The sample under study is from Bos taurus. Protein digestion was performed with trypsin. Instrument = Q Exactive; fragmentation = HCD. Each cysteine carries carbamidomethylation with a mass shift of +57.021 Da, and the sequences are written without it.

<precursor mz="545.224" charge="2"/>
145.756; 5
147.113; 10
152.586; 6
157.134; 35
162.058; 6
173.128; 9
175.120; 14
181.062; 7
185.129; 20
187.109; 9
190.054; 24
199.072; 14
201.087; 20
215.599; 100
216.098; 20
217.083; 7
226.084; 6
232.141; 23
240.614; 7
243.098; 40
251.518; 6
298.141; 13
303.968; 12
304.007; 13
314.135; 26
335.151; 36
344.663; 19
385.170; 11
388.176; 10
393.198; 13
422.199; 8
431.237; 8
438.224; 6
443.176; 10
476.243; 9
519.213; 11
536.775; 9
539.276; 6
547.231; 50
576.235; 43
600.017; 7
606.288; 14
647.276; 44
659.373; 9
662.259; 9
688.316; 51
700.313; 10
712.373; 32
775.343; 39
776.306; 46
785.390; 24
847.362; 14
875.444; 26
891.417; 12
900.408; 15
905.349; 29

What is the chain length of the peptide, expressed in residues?
11 residues in total.

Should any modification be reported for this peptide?
Yes, the peptide bears acetylation on the N-terminus.

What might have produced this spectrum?
[Acetyl]-AEAEAGGDDGR
Confidence: 0.99

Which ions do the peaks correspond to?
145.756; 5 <unknown>
147.113; 10 <unknown>
152.586; 6 <unknown>
157.134; 35 <unknown>
162.058; 6 <unknown>
173.128; 9 <unknown>
175.120; 14 <y1>
181.062; 7 <unknown>
185.129; 20 <unknown>
187.109; 9 <unknown>
190.054; 24 <unknown>
199.072; 14 <unknown>
201.087; 20 <unknown>
215.599; 100 <unknown>
216.098; 20 <unknown>
217.083; 7 <unknown>
226.084; 6 <unknown>
232.141; 23 <y2>
240.614; 7 <unknown>
243.098; 40 <b2>
251.518; 6 <unknown>
298.141; 13 <unknown>
303.968; 12 <unknown>
304.007; 13 <unknown>
314.135; 26 <b3>
335.151; 36 <unknown>
344.663; 19 <unknown>
385.170; 11 <unknown>
388.176; 10 <unknown>
393.198; 13 <unknown>
422.199; 8 <unknown>
431.237; 8 <unknown>
438.224; 6 <unknown>
443.176; 10 <b4>
476.243; 9 <unknown>
519.213; 11 <y5>
536.775; 9 <unknown>
539.276; 6 <unknown>
547.231; 50 <unknown>
576.235; 43 <y6>
600.017; 7 <unknown>
606.288; 14 <unknown>
647.276; 44 <y7>
659.373; 9 <unknown>
662.259; 9 <unknown>
688.316; 51 <unknown>
700.313; 10 <unknown>
712.373; 32 <unknown>
775.343; 39 <unknown>
776.306; 46 <y8>
785.390; 24 <unknown>
847.362; 14 <y9>
875.444; 26 <unknown>
891.417; 12 <unknown>
900.408; 15 <unknown>
905.349; 29 <unknown>

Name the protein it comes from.
Glycerol-3-phosphate phosphatase (PGP, Q2T9S4), residues 2 to 12.